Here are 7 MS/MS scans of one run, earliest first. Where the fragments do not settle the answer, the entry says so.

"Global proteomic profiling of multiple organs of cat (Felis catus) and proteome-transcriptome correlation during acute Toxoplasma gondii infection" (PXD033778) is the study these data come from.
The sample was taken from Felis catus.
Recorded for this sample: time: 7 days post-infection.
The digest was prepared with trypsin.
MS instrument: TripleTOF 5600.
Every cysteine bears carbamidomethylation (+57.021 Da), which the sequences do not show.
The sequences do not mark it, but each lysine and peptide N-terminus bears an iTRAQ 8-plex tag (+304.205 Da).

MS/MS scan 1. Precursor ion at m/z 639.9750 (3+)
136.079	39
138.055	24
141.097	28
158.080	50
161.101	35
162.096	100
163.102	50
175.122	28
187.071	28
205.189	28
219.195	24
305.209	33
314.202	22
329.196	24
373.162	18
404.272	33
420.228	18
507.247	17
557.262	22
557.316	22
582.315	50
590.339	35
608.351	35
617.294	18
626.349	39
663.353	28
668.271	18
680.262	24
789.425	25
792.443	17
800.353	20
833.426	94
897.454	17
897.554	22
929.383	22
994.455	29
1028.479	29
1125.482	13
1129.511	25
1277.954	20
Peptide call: YGTYTVENEHMNR (confidence 0.90)
Precursor error: +2.0 ppm
Measured neutral mass: 1916.903 Da
Peak identities: 136.079 imm(Y), 175.122 y1, 557.262 y4, 626.349 b3, 789.425 b4, 800.353 y6, 929.383 y7, 1028.479 y8, 1129.511 y9

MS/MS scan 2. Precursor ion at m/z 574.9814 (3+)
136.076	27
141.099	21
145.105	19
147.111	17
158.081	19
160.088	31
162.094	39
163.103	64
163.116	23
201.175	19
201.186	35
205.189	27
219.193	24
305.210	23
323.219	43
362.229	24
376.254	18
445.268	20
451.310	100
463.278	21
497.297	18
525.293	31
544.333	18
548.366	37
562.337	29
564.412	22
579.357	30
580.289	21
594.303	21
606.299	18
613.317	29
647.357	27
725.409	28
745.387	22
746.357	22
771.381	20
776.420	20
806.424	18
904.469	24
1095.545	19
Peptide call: not identified
Measured neutral mass: 1721.922 Da

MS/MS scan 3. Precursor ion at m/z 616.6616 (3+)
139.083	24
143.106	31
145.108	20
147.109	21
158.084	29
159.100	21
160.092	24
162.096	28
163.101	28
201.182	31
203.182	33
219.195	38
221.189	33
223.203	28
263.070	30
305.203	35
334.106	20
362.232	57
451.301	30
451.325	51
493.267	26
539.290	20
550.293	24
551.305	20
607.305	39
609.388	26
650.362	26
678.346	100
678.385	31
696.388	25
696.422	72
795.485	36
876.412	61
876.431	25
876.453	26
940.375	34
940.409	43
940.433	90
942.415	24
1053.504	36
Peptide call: GMGGAM[+15.9949]DLVSSAK (confidence 0.99)
Precursor error: -6.1 ppm
Measured neutral mass: 1846.963 Da
Peak identities: 305.203 y3^2, 334.106 internal-AM[+15.9949]D, 362.232 b1, 451.325 y1, 493.267 b2, 550.293 b3, 609.388 y3, 650.362 a5, 678.346 b5, 696.422 y4, 795.485 y5, 876.412 b7-64, 940.409 b7, 1053.504 b8

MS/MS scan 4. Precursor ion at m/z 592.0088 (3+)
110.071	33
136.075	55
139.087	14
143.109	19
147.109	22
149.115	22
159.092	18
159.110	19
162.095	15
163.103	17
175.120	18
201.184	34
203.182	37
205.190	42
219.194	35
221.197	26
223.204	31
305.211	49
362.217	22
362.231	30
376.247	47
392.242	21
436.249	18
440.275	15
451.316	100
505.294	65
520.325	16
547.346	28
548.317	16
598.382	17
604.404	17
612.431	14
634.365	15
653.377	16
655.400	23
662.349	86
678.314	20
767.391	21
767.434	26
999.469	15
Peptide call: SVLTSAFSPEK (confidence 0.50)
Measured neutral mass: 1773.005 Da
Peak identities: 305.211 cleaved tag, 392.242 b1, 451.316 y1, 604.404 b3

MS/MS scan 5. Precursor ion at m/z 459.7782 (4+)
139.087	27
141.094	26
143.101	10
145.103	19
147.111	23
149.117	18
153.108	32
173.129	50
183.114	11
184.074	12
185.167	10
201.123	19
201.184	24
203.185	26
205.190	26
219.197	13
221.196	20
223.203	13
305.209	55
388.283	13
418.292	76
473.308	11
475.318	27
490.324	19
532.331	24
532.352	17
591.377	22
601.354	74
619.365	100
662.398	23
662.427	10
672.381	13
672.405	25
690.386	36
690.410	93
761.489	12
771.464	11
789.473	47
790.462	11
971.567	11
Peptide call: unidentified
Measured neutral mass: 1835.084 Da

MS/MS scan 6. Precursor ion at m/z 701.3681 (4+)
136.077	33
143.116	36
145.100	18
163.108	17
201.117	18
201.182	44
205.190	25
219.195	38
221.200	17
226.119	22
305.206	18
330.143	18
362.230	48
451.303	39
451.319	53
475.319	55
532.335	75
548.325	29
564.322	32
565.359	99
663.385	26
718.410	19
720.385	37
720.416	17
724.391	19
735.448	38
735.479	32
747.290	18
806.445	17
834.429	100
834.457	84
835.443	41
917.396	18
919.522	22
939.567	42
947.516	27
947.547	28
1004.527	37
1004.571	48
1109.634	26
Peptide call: GIGMGNIGPAGM[+15.9949]GMEGIGFGINK (confidence 0.45) or GIGMGNIGPAGMGM[+15.9949]EGIGFGINK (confidence 0.45)
These differ only in where the modification sits.
Measured neutral mass: 2801.443 Da
Peak identities, taking the likeliest candidate: 226.119 internal-GPA, 362.230 b1, 451.319 y1, 475.319 b2, 532.335 b3, 548.325 y2-17, 565.359 y2, 663.385 b4, 735.479 y4, 834.457 b6, 939.567 y6, 947.516 b7

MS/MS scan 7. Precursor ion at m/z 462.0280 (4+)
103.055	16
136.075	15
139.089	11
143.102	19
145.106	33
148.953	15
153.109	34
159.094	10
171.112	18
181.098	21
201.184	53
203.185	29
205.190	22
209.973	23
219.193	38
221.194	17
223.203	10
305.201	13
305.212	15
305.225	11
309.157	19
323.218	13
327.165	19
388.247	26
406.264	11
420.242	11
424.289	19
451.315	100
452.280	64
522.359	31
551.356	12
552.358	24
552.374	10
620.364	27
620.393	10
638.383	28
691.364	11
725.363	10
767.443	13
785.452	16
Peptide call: FVSFPTQVLAK (confidence 0.85)
Precursor error: -10.4 ppm
Measured neutral mass: 1844.083 Da
Peak identities: 305.212 cleaved tag, 309.157 internal-PTQ-18, 327.165 internal-PTQ, 424.289 a1, 451.315 y1, 452.280 b1, 522.359 y2, 551.356 b2, 620.364 b3-18, 638.383 b3, 767.443 b4-18, 785.452 b4